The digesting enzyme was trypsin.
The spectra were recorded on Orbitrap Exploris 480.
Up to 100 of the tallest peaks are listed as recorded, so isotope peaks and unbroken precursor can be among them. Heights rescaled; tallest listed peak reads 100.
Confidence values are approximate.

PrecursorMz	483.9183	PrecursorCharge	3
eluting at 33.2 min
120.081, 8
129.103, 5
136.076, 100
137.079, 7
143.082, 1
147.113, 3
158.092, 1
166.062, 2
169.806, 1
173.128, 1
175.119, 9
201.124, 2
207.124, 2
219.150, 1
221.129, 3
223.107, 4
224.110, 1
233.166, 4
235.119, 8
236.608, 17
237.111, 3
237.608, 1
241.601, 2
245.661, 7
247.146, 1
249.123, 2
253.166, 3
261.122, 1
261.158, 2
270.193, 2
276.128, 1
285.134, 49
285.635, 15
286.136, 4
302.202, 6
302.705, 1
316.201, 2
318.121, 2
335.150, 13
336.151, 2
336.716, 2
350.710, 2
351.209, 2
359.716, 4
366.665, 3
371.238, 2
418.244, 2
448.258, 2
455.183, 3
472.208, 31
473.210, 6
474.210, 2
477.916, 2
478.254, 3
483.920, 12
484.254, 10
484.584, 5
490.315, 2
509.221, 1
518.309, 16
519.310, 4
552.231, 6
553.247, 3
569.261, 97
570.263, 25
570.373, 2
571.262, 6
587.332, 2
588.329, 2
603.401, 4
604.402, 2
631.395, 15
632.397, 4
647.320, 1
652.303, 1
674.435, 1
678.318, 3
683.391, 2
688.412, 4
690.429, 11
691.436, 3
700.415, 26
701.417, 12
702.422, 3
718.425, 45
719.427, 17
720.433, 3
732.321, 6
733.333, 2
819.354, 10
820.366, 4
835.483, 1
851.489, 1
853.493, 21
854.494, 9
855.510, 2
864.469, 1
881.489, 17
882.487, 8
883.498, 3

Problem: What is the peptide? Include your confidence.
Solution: LRTFLSYPHC(+57.02)R (confidence 99%)

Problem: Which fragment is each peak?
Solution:
120.081  imm(F)
136.076  imm(Y)
137.079  imm(Y) iso1
158.092  y1-NH3
173.128  int(LS-CO)
175.119  y1
201.124  int(LS)
207.124  int(PH-CO)
221.129  int(TF-CO)
233.166  int(FL-CO)
235.119  int(PH)
236.608  y3 2+
237.111  y3 2+ iso1
249.123  int(TF)
253.166  b2-NH3
261.122  int(YP)
261.158  int(FL)
270.193  b2
285.134  y4 2+
285.635  y4 2+ iso1
286.136  y4 2+ iso2
316.201  b5 2+
318.121  y2-NH3
335.150  y2
336.151  y2 iso1
350.710  b6-H2O 2+
359.716  b6 2+
366.665  y5 2+
371.238  b3
455.183  y3-NH3
472.208  y3
473.210  y3 iso1
474.210  y3 iso2
477.916  prec-H2O 3+
478.254  prec-H2O 3+ iso1
483.920  prec 3+
484.254  prec 3+ iso1
484.584  prec 3+ iso2
490.315  a4
518.309  b4
519.310  b4 iso1
552.231  y4-NH3
569.261  y4
570.263  y4 iso1
571.262  y4 iso2
603.401  a5
604.402  a5 iso1
631.395  b5
632.397  b5 iso1
690.429  a6
691.436  a6 iso1
700.415  b6-H2O
701.417  b6-H2O iso1
702.422  b6-H2O iso2
718.425  b6
719.427  b6 iso1
720.433  b6 iso2
732.321  y5
819.354  y6
853.493  a7
854.494  a7 iso1
864.469  b7-NH3
881.489  b7
882.487  b7 iso1

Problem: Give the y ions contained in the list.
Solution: y1, y2, y3, y4, y5 and y6.